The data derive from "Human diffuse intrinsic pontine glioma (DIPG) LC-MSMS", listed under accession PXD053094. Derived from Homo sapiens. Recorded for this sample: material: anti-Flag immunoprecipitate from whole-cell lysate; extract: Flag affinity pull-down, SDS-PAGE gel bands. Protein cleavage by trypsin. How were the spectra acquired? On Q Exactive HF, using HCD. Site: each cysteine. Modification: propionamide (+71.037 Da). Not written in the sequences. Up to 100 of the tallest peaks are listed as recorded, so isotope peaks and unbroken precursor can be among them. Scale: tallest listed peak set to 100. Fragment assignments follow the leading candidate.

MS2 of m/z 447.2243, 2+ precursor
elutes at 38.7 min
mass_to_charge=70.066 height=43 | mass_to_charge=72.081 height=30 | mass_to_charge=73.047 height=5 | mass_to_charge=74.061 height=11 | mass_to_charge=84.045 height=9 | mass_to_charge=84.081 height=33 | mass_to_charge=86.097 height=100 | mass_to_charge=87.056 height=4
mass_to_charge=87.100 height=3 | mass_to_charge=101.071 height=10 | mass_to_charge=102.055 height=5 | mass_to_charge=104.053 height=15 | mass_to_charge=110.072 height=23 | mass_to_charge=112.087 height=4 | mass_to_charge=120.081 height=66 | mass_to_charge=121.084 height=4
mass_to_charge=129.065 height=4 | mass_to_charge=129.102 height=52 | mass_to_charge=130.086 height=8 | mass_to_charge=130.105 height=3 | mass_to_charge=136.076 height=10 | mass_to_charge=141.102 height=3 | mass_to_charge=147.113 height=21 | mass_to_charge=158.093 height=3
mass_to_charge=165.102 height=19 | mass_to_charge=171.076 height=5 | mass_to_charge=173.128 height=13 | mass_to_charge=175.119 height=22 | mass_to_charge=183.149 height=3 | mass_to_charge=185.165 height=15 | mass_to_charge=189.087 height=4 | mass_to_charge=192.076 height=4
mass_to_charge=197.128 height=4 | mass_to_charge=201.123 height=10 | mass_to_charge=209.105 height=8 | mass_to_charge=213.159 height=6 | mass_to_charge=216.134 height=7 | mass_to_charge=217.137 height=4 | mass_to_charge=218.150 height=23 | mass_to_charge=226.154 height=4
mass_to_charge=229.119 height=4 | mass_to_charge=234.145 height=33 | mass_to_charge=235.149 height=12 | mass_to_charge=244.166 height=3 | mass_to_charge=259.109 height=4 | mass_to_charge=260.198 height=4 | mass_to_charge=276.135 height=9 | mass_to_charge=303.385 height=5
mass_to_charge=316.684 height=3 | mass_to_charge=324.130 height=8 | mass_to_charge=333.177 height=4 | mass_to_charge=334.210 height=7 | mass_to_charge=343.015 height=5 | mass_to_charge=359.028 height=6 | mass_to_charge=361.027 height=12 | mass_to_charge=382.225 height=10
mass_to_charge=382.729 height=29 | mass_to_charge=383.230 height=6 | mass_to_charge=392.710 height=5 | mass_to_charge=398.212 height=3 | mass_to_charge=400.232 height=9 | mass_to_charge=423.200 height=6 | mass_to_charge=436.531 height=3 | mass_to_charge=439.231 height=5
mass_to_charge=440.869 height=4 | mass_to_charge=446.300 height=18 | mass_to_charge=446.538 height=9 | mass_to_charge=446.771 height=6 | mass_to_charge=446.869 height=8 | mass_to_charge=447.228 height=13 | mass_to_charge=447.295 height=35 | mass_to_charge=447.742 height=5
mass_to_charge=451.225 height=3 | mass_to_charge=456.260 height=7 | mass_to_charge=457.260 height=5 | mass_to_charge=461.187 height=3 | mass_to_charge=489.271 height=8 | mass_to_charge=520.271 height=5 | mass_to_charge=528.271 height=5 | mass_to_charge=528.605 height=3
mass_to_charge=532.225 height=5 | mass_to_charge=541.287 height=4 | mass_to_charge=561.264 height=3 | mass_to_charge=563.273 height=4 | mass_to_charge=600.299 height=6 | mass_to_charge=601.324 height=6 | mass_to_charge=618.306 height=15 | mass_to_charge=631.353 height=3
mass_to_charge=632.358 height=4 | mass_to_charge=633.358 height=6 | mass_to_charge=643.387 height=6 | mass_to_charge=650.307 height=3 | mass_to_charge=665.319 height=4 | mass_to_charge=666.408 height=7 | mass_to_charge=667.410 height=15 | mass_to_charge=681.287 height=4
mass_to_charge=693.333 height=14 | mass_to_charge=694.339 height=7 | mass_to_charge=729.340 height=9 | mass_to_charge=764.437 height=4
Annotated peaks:
- 147.11: y1 +K
- 218.15: y2 +A
- 333.18: y3 +D
- 489.27: y5 +GV
- 618.31: y6 +E
- 276.14: b2 +FQ
- 561.26: b5 +EGV
- 129.10: y1-H2O
- 130.09: y1-NH3
- 201.12: y2-NH3
- 600.30: y6-H2O
- 729.34: y7-NH3
- 259.11: b2-NH3
- 72.08: immonium V
- 84.05: immonium E-H2O
- 84.08: immonium K-NH3
- 101.07: immonium Q
- 102.06: immonium E
- 120.08: immonium F
- 121.08: immonium F isotope
- 130.11: y1-H2O isotope
First choice: FQEGVDAK
Match confidence: 0.99
Modified residues: none
Molecular formula: C39H60N10O14
Theoretical neutral mass: 892.4290 Da
Protein: Junctophilin-1 (JPH1, Q9HDC5)
Species: Homo sapiens